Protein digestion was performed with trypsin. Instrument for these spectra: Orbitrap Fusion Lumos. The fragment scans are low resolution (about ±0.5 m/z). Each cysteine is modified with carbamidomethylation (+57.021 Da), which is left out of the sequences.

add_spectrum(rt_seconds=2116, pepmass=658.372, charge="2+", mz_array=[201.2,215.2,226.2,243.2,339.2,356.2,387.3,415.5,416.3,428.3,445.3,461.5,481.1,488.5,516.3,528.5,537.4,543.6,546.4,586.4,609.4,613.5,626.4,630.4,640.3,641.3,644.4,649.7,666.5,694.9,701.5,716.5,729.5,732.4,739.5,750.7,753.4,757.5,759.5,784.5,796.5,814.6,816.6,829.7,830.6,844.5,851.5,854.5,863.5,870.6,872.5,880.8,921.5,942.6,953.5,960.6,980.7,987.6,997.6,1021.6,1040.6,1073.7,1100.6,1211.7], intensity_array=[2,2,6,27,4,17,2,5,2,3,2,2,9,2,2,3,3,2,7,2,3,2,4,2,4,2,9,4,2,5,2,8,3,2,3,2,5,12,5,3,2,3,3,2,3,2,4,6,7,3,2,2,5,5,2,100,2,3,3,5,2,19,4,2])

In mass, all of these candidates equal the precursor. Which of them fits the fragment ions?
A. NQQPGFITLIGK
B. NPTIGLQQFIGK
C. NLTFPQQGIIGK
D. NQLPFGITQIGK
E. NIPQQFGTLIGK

D.

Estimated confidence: very strong
What each peak is:
m/z 215.2: a2
m/z 226.2: b2-NH3
m/z 243.2: b2
m/z 339.2: b3-NH3
m/z 356.2: b3
m/z 428.3: y4-NH3
m/z 445.3: y4
m/z 481.1: y9++
m/z 537.4: y10++
m/z 546.4: y5
m/z 716.5: y7
m/z 753.4: b7-NH3
m/z 854.5: b8-NH3
m/z 863.5: y8
m/z 942.6: y9-H2O
m/z 960.6: y9
m/z 1073.7: y10